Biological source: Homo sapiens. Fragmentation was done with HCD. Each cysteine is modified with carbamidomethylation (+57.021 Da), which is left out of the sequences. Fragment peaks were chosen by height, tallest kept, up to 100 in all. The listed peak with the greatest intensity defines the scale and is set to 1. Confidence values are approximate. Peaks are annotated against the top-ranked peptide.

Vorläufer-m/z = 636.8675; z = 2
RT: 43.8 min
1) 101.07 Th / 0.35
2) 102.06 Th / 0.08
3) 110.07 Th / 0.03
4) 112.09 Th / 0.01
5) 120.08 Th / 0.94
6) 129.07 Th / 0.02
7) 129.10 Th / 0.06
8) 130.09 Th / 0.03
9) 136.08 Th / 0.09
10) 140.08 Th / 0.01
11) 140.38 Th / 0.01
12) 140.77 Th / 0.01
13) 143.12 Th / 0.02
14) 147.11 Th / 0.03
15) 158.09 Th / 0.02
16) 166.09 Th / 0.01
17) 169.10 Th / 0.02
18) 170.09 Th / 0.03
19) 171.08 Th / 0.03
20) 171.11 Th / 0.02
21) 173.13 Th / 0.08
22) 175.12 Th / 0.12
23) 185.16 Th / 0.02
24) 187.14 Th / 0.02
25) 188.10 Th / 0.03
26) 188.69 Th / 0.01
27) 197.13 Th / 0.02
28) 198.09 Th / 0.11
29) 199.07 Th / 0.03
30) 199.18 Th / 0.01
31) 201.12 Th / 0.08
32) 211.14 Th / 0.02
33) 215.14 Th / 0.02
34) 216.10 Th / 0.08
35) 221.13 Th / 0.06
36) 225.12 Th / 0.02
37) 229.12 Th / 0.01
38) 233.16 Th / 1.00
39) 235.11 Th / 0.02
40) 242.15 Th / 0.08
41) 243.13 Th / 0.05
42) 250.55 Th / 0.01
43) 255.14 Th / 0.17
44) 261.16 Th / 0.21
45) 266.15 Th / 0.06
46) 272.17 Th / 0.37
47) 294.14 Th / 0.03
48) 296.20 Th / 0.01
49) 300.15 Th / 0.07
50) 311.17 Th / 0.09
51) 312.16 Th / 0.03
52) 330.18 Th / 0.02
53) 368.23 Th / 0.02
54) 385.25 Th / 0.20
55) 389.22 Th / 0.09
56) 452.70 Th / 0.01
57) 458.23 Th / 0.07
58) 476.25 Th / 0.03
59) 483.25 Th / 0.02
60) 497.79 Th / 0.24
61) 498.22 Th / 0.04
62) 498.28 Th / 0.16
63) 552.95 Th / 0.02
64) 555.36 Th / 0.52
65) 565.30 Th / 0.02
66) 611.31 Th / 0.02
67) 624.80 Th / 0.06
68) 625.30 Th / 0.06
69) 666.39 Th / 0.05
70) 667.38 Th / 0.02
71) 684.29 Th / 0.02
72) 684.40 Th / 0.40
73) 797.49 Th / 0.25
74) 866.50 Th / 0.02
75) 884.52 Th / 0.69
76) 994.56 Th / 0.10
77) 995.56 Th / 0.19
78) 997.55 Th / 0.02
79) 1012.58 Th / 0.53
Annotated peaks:
- 101.07: imm(Q)
- 102.06: imm(E)
- 112.09: imm(R-NH3)
- 120.08: imm(F)
- 143.12: internal-GL-CO
- 158.09: y1-NH3
- 171.11: internal-GL
- 173.13: internal-SL-CO
- 175.12: y1
- 188.10: internal-QS-CO
- 198.09: internal-QS-H2O
- 201.12: internal-SL
- 211.14: internal-LP
- 215.14: internal-LE-CO
- 216.10: internal-QS
- 225.12: internal-LE-H2O
- 233.16: a2
- 242.15: internal-IQ
- 243.13: internal-LE
- 255.14: y2-NH3
- 261.16: b2
- 272.17: y2
- 300.15: internal-LEG
- 368.23: y3-NH3
- 385.25: y3
- 389.22: b3
- 458.23: b4-H2O
- 476.25: b4
- 497.79: y9-H2O++
- 498.28: y9-NH3++
- 555.36: y5
- 666.39: y6-H2O
- 684.40: y6
- 797.49: y7
- 866.50: y8-H2O
- 884.52: y8
- 994.56: y9-H2O
- 995.56: y9-NH3
- 1012.58: y9
Interpretation: FIQSLEGLLPR, high
Modifications: none; Calculated monoisotopic mass: 1271.7238 Da; Precursor error: -2.6 ppm; Residues the ladder does not order: F1-I2, G7-L8